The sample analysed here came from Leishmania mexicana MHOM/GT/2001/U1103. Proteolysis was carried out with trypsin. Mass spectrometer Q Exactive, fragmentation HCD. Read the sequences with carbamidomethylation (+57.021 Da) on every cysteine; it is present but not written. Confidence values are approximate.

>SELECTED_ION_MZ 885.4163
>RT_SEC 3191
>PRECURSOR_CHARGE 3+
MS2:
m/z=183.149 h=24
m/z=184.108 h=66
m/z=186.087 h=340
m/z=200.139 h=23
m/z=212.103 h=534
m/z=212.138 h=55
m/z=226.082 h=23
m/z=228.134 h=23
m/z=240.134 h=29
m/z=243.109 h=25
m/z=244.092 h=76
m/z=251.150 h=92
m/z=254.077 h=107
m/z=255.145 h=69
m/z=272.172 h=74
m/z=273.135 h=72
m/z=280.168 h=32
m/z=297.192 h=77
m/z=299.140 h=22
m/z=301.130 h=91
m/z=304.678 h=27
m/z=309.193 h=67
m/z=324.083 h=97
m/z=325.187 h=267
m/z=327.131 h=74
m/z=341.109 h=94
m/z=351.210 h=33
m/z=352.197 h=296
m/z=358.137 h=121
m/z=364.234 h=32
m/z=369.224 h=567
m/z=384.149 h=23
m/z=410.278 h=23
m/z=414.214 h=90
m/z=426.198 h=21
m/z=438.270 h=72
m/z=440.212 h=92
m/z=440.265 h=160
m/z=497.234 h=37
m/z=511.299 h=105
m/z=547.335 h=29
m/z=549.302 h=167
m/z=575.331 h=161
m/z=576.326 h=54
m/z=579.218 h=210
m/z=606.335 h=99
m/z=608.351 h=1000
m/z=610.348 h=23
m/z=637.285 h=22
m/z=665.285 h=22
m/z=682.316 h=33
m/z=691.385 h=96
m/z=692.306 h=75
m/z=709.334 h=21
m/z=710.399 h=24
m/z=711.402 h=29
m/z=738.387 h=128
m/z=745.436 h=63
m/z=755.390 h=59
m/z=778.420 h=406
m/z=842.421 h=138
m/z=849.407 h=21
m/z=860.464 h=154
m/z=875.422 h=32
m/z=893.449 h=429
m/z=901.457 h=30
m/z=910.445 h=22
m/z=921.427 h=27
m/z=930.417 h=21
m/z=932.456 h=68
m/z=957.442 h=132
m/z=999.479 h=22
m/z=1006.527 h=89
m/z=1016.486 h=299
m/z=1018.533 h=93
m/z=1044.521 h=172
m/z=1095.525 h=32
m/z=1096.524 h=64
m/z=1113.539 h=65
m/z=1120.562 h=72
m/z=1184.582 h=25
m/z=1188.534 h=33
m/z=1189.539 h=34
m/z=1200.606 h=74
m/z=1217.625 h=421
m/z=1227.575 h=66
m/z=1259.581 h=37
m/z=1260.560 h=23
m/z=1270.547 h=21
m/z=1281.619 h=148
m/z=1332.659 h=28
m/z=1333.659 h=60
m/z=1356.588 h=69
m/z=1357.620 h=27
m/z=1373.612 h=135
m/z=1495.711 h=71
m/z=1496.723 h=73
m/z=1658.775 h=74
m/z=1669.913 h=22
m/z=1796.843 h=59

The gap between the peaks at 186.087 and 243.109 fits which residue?
The gap comes to 57.022. The residue that fits is glycine (G), residue mass 57.021.

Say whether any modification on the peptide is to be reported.
Yes (oxidation on M18).

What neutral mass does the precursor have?
2653.227 Da = 3 × (m/z − 1.00728).

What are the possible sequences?
NAGDPNILHYYDPNIDSM[Oxidation]PAAPPR [confident]

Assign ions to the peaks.
186.087: b2
226.082: b3-NH3
240.134: internal PAA
243.109: b3
244.092: internal AGD
255.145: y2-NH3
272.172: y2
304.678: y6++
325.187: internal PNI
327.131: internal DPN
341.109: b4-NH3
352.197: y3-NH3
358.137: b4
364.234: internal ILH
369.224: y3
384.149: internal GDPN
414.214: internal LHY
438.270: internal PNIL
440.212: internal DPNI
440.265: y4
511.299: y5
575.331: internal PNILH
579.218: internal HYYD
608.351: y6
665.285: b7-NH3
682.316: b7
691.385: y7-CH4SO
755.390: y7
778.420: y8-CH4SO
842.421: y8
849.407: b15++
893.449: y9-CH4SO
921.427: y16-H2O++
930.417: y16++
932.456: b9
957.442: y9
1006.527: y10-CH4SO
1095.525: b10
1184.582: y11
1217.625: y12-CH4SO
1281.619: y12
1332.659: y13-CH4SO
1356.588: b12-NH3
1373.612: b12
1495.711: y14-CH4SO
1496.723: y14-CH4SO isotope
1658.775: y15-CH4SO

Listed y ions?
y2, y3, y4, y5, y6, y7, y8, y9, y11, y12 and y16.

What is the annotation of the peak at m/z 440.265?
m/z 440.265 corresponds to y4, i.e. the last 4 residues (APPR), charge 1+.

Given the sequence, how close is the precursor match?
Calculated m/z: 885.4150; error: +1.5 ppm.